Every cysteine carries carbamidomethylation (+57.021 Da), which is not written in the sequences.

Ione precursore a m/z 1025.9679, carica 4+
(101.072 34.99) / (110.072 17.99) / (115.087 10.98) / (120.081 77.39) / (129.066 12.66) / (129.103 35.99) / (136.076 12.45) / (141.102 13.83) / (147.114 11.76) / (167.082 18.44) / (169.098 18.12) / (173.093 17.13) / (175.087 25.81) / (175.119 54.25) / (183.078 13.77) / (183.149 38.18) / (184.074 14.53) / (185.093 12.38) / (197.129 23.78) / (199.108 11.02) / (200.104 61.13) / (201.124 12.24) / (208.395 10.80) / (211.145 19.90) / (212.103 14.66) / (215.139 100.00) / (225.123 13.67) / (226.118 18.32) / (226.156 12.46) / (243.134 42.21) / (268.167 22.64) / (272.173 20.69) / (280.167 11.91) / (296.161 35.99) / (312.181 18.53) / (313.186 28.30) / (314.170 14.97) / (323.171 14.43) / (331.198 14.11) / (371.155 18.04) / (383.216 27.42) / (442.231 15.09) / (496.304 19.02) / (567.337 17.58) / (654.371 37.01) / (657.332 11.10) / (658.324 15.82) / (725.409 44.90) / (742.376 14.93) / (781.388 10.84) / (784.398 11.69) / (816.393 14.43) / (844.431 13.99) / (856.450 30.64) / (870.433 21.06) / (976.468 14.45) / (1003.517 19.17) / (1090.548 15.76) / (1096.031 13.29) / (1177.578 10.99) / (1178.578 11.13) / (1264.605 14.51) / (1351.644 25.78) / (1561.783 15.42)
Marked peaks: none
Call: no confident match
Observed mass: 4099.842 Da

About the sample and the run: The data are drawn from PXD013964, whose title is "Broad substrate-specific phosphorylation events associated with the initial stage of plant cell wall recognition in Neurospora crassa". The sample is from Neurospora crassa. Recorded for this sample: strain: FGSC 2489; genotype: wild type; medium: Vogel's salts, pre-grown on 2% sucrose; treatment: D-xylose; dose: 2 mM; time: 2 minute; extract: IMAC phosphopeptide enrichment. Source instrument: Q Exactive.